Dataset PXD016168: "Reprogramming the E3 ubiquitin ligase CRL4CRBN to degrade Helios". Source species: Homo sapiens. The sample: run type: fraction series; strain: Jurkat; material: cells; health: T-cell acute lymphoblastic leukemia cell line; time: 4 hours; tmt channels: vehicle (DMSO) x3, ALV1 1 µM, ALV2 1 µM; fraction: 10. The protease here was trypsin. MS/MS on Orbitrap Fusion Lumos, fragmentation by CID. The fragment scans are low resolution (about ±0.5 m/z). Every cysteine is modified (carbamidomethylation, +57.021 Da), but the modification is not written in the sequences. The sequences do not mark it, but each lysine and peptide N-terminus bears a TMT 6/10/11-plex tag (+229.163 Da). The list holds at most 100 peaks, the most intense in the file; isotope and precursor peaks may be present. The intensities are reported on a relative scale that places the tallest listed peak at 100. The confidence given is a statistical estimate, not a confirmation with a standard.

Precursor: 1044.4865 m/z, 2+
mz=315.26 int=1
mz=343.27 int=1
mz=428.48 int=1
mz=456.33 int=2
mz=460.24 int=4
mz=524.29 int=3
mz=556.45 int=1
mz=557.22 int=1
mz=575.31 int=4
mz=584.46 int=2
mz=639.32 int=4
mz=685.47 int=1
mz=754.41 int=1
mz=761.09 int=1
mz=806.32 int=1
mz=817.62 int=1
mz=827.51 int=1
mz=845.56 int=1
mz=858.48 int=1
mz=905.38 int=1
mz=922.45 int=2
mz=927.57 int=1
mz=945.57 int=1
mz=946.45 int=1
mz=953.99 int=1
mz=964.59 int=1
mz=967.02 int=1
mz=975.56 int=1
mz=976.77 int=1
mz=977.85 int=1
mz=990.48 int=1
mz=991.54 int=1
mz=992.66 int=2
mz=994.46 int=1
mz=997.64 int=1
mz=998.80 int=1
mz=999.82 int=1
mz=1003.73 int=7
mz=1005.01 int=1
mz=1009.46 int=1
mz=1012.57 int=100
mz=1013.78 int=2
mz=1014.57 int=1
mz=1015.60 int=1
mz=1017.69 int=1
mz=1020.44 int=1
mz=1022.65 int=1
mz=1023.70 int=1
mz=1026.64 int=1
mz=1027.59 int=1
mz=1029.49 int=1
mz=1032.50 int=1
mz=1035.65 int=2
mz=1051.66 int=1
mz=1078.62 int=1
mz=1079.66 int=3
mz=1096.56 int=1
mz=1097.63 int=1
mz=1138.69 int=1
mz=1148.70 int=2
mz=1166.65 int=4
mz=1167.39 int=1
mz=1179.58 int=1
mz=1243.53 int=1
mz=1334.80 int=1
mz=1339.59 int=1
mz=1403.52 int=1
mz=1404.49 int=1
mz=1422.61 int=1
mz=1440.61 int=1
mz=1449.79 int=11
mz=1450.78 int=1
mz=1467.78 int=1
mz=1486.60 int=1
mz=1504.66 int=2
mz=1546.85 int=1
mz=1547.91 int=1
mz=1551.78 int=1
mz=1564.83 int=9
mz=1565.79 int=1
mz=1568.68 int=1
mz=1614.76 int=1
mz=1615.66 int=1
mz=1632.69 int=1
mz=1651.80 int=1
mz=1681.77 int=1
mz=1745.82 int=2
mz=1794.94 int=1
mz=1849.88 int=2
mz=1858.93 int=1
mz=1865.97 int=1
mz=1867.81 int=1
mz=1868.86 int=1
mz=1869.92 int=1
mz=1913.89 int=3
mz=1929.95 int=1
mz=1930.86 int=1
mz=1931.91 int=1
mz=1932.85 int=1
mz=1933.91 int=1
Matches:
#1 LLQTCFSSPADDSM(+15.99)DR - 99%
Modified residues: oxidation on M14 | Formula: C83[13C]4H139N22[15N]O32S2 | Theoretical neutral mass: 2086.9502 Da | Mass error: +3.9 ppm | Explained intensity: 23% | Backbone bonds with an ion: 7 of 15 | Protein match: Hsp70-binding protein 1 (HSPBP1, Q9NZL4) | Species: Homo sapiens | Observed mass: 2086.958 Da | Residues the ladder does not order: L1-Q3, T4-F6, P9-D11, S13-D15
Annotation:
1449.79	b_11
1564.83	b_12
639.32	y_5
1166.65	b_8
1913.89	b_15
1079.66	b_7
524.29	y_4
584.46	b_3
992.66	b_6
922.45	y_8
1504.66	y_13
1565.79	b_12 M+1
1450.78	b_11 M+1